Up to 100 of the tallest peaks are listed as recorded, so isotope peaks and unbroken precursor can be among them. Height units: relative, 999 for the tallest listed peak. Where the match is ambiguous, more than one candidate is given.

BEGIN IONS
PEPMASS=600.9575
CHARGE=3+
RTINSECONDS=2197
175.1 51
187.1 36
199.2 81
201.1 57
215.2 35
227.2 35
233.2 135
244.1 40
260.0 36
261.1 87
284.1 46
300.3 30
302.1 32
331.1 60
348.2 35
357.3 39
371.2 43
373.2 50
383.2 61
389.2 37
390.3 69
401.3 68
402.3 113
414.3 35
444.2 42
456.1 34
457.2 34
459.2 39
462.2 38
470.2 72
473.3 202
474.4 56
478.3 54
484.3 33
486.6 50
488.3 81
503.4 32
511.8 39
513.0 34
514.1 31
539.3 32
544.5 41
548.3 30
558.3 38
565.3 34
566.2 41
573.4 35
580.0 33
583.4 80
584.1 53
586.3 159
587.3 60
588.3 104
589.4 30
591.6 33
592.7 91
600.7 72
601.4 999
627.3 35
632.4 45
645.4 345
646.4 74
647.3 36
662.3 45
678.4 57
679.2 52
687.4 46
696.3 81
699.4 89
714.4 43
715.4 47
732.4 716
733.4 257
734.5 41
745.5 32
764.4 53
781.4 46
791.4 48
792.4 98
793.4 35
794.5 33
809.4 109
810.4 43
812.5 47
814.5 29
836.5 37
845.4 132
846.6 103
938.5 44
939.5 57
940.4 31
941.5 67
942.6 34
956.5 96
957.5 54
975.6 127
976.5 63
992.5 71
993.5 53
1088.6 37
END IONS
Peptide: FSNESMIFISGDAGAVR - almost certain, 99%
Mods: none
Formula: C78H121N21O26S
Theoretical neutral mass: 1799.8512 Da
Mass error: -0.3 ppm
Share of listed intensity explained: 39%
Bond coverage: 11 of 16
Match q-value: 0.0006
Precursor neutral mass: 1799.851 Da
Stretches of unproven order: F1-E4, G14-V16
Peak identities:
y8: 732.4
y7: 645.4
y8 isotope: 733.4
y5: 473.3
y9: 845.4
y4: 402.3
b7: 809.4
y6: 588.3
b7-NH3: 792.4
b8: 956.5
b6: 696.3
y7 isotope: 646.4
y10: 992.5
b3-H2O: 331.1
y5 isotope: 474.4
b4: 478.3
b8 isotope: 957.5
y10 isotope: 993.5
y1: 175.1
b7-H2O: 791.4
y13 2+: 662.3
b8-H2O: 938.5
b7 isotope: 810.4
y7-H2O: 627.3
b7-NH3 isotope: 793.4
b5: 565.3
y6 isotope: 589.4

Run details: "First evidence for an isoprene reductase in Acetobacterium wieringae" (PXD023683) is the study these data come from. Pooled cell aggregates bead-beaten, 30 kDa filter washed, FASP with DTT/iodoacetamide and trypsin; nanoLC C18 30 min gradient, Orbitrap Fusion Lumos positive ESI data-dependent acquisition, label-free. Experimental condition: organism: enrichment culture (Acetobacterium wieringae and Comamonas sp.); material: cells; medium: H2/bicarbonate minimal medium; treatment: no isoprene; time: 10 days. The protease here was trypsin. Acquired on Orbitrap Fusion Lumos with HCD. Expect fragment mass errors of up to 0.5 m/z.